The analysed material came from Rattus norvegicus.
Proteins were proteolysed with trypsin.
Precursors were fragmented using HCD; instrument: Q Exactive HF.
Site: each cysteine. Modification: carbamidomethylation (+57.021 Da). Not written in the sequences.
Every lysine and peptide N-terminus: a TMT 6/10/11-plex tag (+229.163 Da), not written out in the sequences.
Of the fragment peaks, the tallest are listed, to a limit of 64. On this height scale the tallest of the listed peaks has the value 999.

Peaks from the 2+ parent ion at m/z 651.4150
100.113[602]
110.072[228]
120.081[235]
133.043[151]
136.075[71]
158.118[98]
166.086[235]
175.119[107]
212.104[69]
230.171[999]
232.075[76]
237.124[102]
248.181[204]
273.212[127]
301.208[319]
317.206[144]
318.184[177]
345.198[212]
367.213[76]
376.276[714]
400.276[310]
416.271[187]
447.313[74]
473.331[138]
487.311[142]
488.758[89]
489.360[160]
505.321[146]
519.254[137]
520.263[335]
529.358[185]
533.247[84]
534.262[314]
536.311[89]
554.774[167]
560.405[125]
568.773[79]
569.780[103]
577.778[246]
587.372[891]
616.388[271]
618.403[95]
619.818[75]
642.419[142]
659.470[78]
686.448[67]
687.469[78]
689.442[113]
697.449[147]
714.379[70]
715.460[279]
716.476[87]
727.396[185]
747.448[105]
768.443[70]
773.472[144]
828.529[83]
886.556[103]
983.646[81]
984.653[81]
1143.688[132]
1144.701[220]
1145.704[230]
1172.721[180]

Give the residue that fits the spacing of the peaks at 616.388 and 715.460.
The difference is 99.072, which corresponds to valine (V), residue mass 99.068.

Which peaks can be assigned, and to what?
y1 at 376.276; y3 at 587.372; y4 at 686.448; y5 at 773.472; y6 at 886.556; b1 at 317.206; b2 at 416.271; b3 at 529.358; b4 at 616.388; b5 at 715.460; b5-H2O at 697.449; precursor-H2O^2 at 642.419; whole tag at 230.171

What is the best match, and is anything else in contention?
SVLSVPNK, firm, 99%

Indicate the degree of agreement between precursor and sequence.
We calculate m/z 651.4133, so the error is +2.6 ppm.

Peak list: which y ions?
y1, y3, y4, y5 and y6.

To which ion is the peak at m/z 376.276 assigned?
The identity of the m/z 376.276 peak is y1: the last residue (K), charge 1+.

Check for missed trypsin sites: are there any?
No site was missed.